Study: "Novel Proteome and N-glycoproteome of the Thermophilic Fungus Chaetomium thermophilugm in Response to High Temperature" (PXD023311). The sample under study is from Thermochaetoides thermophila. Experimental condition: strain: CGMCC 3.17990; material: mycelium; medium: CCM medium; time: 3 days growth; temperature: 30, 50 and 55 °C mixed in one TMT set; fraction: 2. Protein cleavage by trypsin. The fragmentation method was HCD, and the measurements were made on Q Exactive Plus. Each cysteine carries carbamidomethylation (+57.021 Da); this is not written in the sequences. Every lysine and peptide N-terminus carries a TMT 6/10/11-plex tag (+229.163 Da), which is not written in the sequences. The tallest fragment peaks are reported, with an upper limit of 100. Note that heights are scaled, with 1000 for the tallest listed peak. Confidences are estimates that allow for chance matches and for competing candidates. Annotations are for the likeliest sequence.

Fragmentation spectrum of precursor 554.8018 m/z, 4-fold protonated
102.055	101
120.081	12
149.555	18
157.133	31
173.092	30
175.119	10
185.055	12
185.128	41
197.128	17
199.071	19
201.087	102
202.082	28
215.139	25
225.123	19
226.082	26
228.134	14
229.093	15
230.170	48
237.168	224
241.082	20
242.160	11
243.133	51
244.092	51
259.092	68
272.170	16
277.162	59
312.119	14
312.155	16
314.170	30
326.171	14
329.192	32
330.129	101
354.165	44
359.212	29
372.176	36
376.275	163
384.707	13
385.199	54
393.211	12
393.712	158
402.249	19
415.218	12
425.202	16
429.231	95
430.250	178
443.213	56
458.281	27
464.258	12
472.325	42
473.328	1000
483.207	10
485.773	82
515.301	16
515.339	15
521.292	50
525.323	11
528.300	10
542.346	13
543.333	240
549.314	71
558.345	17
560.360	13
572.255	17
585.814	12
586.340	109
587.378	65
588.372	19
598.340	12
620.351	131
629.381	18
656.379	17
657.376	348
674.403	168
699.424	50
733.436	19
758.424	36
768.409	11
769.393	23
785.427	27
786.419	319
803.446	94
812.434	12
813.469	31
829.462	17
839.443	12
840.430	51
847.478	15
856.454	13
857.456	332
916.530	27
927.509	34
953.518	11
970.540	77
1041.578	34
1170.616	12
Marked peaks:
376.28,y1 +K
473.33,y2 +P
237.17,y2 2+
674.40,y4 +SN
803.45,y5 +E
916.53,y6 +L
359.21,b1 +E
430.25,b2 +A
543.33,b3 +L
657.38,b4 +N
786.42,b5 +E
857.46,b6 +A
970.54,b7 +L
1041.58,b8 +A
1170.62,b9 +E
329.19,y4-NH3 2+
393.71,y5-NH3 2+
525.32,b3-H2O
768.41,b5-H2O
769.39,b5-NH3
839.44,b6-H2O
840.43,b6-NH3
953.52,b7-NH3
515.34,a3
629.38,a4
758.42,a5
829.46,a6
157.13,internal AL-CO
173.09,internal EA-CO
185.13,internal AL
201.09,internal EA
202.08,internal SN
215.14,internal EL-CO
225.12,internal EL-H2O
226.08,internal NE-H2O
228.13,internal LN
241.08,internal EE-H2O
243.13,internal EL
244.09,internal NE
259.09,internal EE
312.12,internal AEE-H2O
314.17,internal EAL
330.13,internal AEE
354.17,internal EEL-H2O
372.18,internal EEL
443.21,internal LAEE
102.06,imm E
230.17,tag ion
Best match: EALNEALAEELESNPK selected as M+1, confident, 99%
Modified residues: only the fixed ones
Chemical formula: C90[13C]8H161N21[15N]2O34
Calculated mass: 2214.1785 Da
Intensity explained: 77%
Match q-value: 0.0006
Source protein: Pyruvate dehydrogenase E1 component subunit beta, mitochondrial (CTHT_0006350, G0RYE0)
Residues: 60-75
Measured neutral mass: 2215.178 Da (M+1 peak)
Stretches of unproven order: S13-N14